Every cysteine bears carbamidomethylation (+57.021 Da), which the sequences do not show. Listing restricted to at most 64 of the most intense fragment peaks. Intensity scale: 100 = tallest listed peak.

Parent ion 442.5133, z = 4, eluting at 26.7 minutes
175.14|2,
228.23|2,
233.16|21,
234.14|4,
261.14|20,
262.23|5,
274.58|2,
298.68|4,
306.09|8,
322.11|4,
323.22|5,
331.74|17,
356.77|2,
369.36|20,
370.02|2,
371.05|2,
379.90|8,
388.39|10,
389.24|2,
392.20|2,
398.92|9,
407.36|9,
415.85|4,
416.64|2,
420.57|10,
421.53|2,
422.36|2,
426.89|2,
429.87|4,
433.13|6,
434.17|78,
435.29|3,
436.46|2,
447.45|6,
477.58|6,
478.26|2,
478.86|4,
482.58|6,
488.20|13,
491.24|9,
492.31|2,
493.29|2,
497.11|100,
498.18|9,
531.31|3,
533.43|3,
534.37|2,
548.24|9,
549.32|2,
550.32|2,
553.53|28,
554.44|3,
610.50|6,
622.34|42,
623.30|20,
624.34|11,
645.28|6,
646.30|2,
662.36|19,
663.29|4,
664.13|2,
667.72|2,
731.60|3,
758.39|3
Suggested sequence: KKLEAILPVINNQMR
Probability: 0.99
Modified residues: none
Elemental formula: C78H139N23O21S
Error: +0.2 ppm
Bonds covered: 7 of 14
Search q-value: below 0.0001
From protein: Adenylosuccinate synthetase (purA, A0AAC9QTB4)
Position in protein: 155-169
Species: Eubacterium limosum
Neutral mass: 1766.024 Da
Order not fixed by the main ion series: K1-L7, M14-R15
Peak labels: [(306.09, "y2"), (434.17, "y3"), (548.24, "y4"), (662.36, "y5"), (388.39, "y6 2+"), (398.92, "b7 2+"), (447.45, "b8 2+"), (497.11, "b9 2+"), (553.53, "b10 2+"), (369.36, "b10 3+"), (610.50, "b11 2+"), (407.36, "b11 3+"), (731.60, "b13 2+"), (645.28, "y5-NH3"), (331.74, "y5 2+ or b9 3+"), (435.29, "y3 iso1"), (549.32, "y4 iso1"), (646.30, "y5-NH3 iso1"), (663.29, "y5 iso1")]

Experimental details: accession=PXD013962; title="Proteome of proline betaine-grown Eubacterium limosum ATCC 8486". Sample organism: Eubacterium limosum. Sample conditions: strain: ATCC 8486; material: cells; medium: defined medium with 50 mM proline betaine; treatment: growth substrate proline betaine. Digestion of the proteins employed trypsin. Acquisition was done on Orbitrap Fusion. Low-resolution MS/MS; allow 0.5 m/z on fragment masses.